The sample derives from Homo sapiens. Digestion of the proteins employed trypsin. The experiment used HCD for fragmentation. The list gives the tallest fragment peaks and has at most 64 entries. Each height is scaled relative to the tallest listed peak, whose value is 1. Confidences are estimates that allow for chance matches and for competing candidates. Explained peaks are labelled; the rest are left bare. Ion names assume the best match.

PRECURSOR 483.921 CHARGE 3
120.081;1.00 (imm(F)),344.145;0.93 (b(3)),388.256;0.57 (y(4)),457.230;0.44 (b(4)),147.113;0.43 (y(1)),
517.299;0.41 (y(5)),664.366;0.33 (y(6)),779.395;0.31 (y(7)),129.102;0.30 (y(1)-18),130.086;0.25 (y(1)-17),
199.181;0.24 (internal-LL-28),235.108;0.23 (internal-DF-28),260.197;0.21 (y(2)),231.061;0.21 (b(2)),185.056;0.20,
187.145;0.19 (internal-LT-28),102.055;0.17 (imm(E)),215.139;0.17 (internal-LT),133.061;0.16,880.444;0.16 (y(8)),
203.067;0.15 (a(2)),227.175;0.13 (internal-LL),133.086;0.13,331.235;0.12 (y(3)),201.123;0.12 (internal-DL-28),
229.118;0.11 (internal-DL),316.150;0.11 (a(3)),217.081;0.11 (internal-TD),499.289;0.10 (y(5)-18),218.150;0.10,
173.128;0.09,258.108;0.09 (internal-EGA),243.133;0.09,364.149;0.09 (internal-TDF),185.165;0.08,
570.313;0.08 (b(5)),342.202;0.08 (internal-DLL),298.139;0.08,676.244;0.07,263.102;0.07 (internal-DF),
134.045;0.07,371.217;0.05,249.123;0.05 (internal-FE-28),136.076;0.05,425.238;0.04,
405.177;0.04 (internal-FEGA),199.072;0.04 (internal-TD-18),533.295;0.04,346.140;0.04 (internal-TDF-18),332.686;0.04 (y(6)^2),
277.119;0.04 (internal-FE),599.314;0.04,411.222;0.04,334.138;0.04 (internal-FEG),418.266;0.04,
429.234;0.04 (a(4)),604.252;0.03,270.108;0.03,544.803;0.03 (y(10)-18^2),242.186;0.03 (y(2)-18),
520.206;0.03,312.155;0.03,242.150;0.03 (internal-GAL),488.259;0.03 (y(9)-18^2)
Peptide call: DDLLLTDFEGALK
Chance of being right: 0.99
Monoisotopic mass: 1448.7399 Da
Backbone bonds with an ion: 11 of 12